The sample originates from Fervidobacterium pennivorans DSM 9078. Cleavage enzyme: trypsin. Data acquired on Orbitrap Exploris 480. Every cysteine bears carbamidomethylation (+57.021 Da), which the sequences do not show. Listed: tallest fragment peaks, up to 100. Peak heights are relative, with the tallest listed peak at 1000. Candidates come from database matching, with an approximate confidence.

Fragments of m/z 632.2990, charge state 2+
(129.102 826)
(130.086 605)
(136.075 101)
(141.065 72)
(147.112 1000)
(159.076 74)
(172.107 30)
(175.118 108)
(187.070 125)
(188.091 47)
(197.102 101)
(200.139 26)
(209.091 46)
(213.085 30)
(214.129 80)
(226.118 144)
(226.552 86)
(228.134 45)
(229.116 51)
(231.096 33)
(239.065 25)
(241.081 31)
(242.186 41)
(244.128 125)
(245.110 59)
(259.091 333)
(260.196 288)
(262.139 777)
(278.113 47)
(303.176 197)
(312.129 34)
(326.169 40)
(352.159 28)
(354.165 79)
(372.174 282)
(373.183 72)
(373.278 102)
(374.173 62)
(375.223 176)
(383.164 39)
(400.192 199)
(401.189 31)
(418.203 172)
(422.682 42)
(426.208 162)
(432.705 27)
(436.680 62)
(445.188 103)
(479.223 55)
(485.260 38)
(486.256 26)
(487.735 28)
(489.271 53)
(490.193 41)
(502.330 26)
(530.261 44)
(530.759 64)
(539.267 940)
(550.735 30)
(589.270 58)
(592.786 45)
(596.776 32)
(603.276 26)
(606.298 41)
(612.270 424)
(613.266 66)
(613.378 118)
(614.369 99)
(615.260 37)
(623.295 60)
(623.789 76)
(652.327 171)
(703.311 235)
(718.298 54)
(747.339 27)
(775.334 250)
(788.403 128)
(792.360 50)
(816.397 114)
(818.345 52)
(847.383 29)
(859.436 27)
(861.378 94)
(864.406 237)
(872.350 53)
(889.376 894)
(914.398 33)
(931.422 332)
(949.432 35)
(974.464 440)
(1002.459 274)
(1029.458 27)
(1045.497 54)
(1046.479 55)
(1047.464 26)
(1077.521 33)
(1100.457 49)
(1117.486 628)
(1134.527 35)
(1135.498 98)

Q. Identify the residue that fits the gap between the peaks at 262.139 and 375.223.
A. For a gap of 113.084, the match is leucine or isoleucine (L/I), with residue mass 113.084.

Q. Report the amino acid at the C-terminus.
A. Lysine (K)

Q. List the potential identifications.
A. ADGRPDYNLDK
Reliability: 0.99

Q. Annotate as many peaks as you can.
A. 147.112 -> y1, 262.139 -> y2, 375.223 -> y3, 652.327 -> y5, 864.406 -> y7, 432.705 -> y7++, 1077.521 -> y9, 539.267 -> y9++, 596.776 -> y10++, 187.070 -> b2, 400.192 -> b4, 612.270 -> b6, 775.334 -> b7, 889.376 -> b8, 445.188 -> b8++, 1002.459 -> b9, 1117.486 -> b10, 129.102 -> y1-H2O, 130.086 -> y1-NH3, 244.128 -> y2-H2O, 245.110 -> y2-NH3, 847.383 -> y7-NH3, 530.261 -> y9-H2O++, 530.759 -> y9-NH3++, 383.164 -> b4-NH3, 872.350 -> b8-NH3, 436.680 -> b8-NH3++, 1100.457 -> b10-NH3, 550.735 -> b10-NH3++, 159.076 -> a2, 747.339 -> a7, 861.378 -> a8, 974.464 -> a9, 623.295 -> parent-H2O++, 623.789 -> parent-NH3++, 200.139 -> NL-CO internal, 213.085 -> PD internal, 214.129 -> GR internal, 228.134 -> NL internal, 229.116 -> LD internal, 278.113 -> YN internal, 426.208 -> DGRP internal, 490.193 -> PDYN internal, 603.276 -> PDYNL internal, 718.298 -> PDYNLD internal, 136.075 -> Imm-Y

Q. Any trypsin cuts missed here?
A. The peptide contains none.

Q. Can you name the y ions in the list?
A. y1, y2, y3, y5, y7, y9 and y10.

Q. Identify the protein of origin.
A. ABC-type dipeptide transport system, periplasmic component (Ferpe_0409, H9UAK6), residues 355 to 365.

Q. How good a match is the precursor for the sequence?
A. m/z (calc) = 632.3018; error = -4.5 ppm.